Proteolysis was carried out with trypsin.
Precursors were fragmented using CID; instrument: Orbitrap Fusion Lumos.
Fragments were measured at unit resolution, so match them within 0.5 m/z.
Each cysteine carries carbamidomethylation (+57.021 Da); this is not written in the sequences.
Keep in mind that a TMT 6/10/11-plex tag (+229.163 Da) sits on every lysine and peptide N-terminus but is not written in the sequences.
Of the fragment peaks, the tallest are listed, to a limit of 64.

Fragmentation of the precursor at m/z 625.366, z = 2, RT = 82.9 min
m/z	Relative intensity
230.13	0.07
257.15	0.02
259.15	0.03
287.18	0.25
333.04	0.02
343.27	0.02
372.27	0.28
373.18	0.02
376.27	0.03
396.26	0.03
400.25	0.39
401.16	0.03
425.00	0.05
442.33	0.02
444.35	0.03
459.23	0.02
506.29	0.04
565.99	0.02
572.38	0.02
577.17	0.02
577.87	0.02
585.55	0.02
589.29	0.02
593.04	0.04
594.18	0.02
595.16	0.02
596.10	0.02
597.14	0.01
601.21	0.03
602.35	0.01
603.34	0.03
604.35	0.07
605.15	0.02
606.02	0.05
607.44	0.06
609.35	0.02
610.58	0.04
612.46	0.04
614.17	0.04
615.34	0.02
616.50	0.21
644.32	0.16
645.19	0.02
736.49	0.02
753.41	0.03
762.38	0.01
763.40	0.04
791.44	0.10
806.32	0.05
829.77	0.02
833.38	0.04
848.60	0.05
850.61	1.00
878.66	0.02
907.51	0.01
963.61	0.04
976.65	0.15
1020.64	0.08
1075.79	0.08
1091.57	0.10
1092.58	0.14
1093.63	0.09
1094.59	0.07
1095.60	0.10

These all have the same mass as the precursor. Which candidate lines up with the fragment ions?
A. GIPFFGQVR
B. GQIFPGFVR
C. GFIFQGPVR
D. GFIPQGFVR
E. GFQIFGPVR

A fits best.

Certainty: high, 99%
Fragment annotation:
m/z 230.13: y4++
m/z 257.15: y2-NH3+
m/z 259.15: a1+
m/z 287.18: b1+
m/z 372.27: a2+
m/z 400.25: b2+
m/z 401.16: b2+ iso1
m/z 459.23: y4+
m/z 589.29: y5-NH3+
m/z 616.50: precursor-H2O++
m/z 644.32: b4+
m/z 645.19: b4+ iso1
m/z 753.41: y6+
m/z 791.44: b5+
m/z 833.38: y7-NH3+
m/z 848.60: b6+
m/z 850.61: y7+
m/z 963.61: y8+
m/z 976.65: b7+
m/z 1075.79: b8+